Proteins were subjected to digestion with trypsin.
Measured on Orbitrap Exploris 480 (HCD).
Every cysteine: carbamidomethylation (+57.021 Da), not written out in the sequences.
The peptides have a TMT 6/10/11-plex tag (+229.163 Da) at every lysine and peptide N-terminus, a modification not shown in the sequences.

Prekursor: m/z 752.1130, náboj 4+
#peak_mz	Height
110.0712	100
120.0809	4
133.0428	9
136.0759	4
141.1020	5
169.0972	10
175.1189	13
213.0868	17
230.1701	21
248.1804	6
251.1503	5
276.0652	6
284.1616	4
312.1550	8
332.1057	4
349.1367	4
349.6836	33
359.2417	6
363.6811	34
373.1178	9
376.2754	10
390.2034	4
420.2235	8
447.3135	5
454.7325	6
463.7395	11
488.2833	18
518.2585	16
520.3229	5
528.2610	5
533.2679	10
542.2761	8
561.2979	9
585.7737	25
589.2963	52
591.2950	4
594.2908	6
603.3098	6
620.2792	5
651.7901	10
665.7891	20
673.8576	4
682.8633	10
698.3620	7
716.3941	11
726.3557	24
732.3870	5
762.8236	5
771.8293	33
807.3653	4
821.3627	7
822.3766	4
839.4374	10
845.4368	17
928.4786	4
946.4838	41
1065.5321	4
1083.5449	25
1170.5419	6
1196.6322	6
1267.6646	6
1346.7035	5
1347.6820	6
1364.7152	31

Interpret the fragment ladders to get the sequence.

The precursor appears at m/z 752.1130 with charge 4+; its neutral mass is 3004.423 Da.

y series, C-terminal residue first, counted from water plus a proton (19.018):
y1 175.1189: +156.1011 = R
y3 359.2417: +184.1228 = a gap consistent with A + L/I
y4 488.2833: +129.0416 = E
y5 603.3098: +115.0265 = D
y6 716.3941: +113.0843 = L/I
y7 845.4368: +129.0427 = E
y8 946.4838: +101.0470 = T
y9 1083.5449: +137.0611 = H
y10 1196.6322: +113.0873 = L/I
y11 1267.6646: +71.0324 = A
y12 1364.7152: +97.0506 = P
Taking the last y ion from MH+ leaves 1640.71 = residues not identified by this step

b ladder, starting at 1.007 for a proton, read from the N-terminus:
b1 390.2034: +389.1961 = C(+57.02) with the terminal +229.16
b2 518.2585: +128.0551 = Q
b3 589.2963: +71.0378 = A
b4 726.3557: +137.0594 = H
b5 839.4374: +113.0817 = L/I
b(n) 1170.5419: +331.1045 = residues not identified by this step

The complement of y 1364.7152 lies 471.18 from b 1170.5419: residues not identified by this step

Together the steps give CQAHL[331.1045][471.18]PALHTELDE[184.1228]R, with each open stretch written as its mass. Any L could be I.

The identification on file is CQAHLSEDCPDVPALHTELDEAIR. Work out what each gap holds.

- SED: calculated 331.102, observed 331.1045
- C(cam)PDV: calculated 471.179, observed 471.18
- AI: calculated 184.121, observed 184.1228
Peptide mass: 3004.422 Da (calculated).

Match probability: 99%
Peak annotations:
  110.07 H immonium
  133.04 C(cam) immonium
  141.10 PA-CO internal
  169.10 PA internal
  175.12 y1
  213.09 PD internal
  230.17 intact tag
  251.15 HL internal
  276.07 DC internal
  312.16 PDV internal
  359.24 y3
  363.68 b4 2+
  373.12 DCP internal
  390.20 b1
  420.22 b5 2+
  454.73 b6-H2O 2+
  463.74 b6 2+
  488.28 y4
  518.26 b2
  528.26 b7 2+
  533.27 y9-H2O 2+
  542.28 y9 2+
  561.30 a3
  585.77 b8 2+
  589.30 b3
  603.31 y5
  665.79 b9 2+
  673.86 y12-H2O 2+
  682.86 y12 2+
  698.36 a4
  716.39 y6
  726.36 b4
  762.82 b11-H2O 2+
  771.83 b11 2+
  821.36 b12 2+
  839.44 b5
  845.44 y7
  928.48 y8-H2O
  946.48 y8
  1065.53 y9-H2O
  1083.54 y9
  1170.54 b8
  1196.63 y10
  1267.66 y11
  1346.70 y12-H2O
  1347.68 y12-NH3
  1364.72 y12